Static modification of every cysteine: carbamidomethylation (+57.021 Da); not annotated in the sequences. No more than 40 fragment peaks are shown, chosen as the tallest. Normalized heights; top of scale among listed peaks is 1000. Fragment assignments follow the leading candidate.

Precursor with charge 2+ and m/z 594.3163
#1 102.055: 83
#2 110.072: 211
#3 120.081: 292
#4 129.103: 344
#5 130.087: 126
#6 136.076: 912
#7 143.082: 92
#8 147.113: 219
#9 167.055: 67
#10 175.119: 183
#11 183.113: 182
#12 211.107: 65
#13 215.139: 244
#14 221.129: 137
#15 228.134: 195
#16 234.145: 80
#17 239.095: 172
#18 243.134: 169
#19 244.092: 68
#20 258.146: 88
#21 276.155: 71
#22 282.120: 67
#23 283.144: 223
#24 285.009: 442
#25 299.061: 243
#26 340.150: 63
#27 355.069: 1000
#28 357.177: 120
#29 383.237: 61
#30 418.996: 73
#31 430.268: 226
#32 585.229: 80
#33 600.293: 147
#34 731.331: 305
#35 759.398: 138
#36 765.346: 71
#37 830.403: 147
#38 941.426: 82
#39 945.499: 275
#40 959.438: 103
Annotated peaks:
102.055,imm. E
129.103,y1-H2O
130.087,y1-NH3
147.113,y1
215.139,a2
234.145,y2
243.134,b2
430.268,y4
759.398,y7
945.499,y9
Leading candidate: IESVNNTPVSK - 0.99
Formula: C50H86N14O19
Precursor mass error: -1.1 ppm
Explained intensity: 24%
Protein: PDZ domain-containing protein (Tb10.389.1560, Q389C5)
Taxon: Trypanosoma brucei
Precursor neutral mass: 1186.618 Da

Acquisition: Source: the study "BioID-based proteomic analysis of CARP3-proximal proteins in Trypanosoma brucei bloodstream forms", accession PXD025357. The sample derives from Trypanosoma brucei. Conditions of this sample: material: cells; time: bloodstream form. Proteins were proteolysed with trypsin. MS/MS acquired on Q Exactive. Note that fragments of known charge are reported as if singly charged.